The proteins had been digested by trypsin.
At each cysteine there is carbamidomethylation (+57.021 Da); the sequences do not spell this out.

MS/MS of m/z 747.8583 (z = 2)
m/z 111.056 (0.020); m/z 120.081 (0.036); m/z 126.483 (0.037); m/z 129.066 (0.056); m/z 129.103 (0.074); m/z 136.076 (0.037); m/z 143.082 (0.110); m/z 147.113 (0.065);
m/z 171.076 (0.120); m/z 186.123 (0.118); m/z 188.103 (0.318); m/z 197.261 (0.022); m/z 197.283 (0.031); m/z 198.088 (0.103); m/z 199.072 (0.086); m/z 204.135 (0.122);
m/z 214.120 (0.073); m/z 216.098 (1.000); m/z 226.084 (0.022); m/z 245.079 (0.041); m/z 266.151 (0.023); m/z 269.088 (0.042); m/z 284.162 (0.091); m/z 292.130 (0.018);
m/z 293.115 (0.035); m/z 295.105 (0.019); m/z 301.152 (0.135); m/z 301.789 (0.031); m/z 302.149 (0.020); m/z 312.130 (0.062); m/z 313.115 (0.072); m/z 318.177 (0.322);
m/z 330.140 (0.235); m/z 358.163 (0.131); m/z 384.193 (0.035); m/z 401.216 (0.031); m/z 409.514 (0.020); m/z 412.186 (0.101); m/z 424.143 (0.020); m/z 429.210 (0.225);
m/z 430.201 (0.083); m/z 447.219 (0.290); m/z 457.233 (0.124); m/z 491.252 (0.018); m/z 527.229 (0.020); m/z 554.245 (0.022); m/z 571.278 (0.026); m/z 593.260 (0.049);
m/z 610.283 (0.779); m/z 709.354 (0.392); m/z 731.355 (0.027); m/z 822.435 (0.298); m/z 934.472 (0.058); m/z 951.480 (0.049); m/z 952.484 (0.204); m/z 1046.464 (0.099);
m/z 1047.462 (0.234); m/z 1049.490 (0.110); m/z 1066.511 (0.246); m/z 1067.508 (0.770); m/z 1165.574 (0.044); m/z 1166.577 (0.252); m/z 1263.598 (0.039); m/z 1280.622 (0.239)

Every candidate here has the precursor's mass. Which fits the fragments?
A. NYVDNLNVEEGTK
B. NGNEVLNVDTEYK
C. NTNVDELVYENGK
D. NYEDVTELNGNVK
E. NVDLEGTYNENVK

Option C, NTNVDELVYENGK. b and y ion matches: 1 for A, 2 for B, 13 for C, 1 for D and 4 for E.

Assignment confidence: 0.99
Fragment matches:
ion	m/z
y_1-H2O	129.103
Imm-Y	136.076
y_1	147.113
y_2-H2O	186.123
a_2	188.103
b_2-H2O	198.088
b_2-NH3	199.072
y_2	204.135
int(NV)	214.120
b_2	216.098
int(DE)	245.079
int(YE)	293.115
y_3-NH3	301.152
a_3	302.149
b_3-H2O	312.130
b_3-NH3	313.115
y_3	318.177
b_3	330.140
int(DEL)	358.163
a_4	401.216
b_4-NH3	412.186
b_4	429.210
y_4	447.219
int(VDEL)	457.233
y_5-NH3	593.260
y_5	610.283
y_6	709.354
y_7	822.435
y_8	951.480
y_9-NH3	1049.490
y_9	1066.511
y_10	1165.574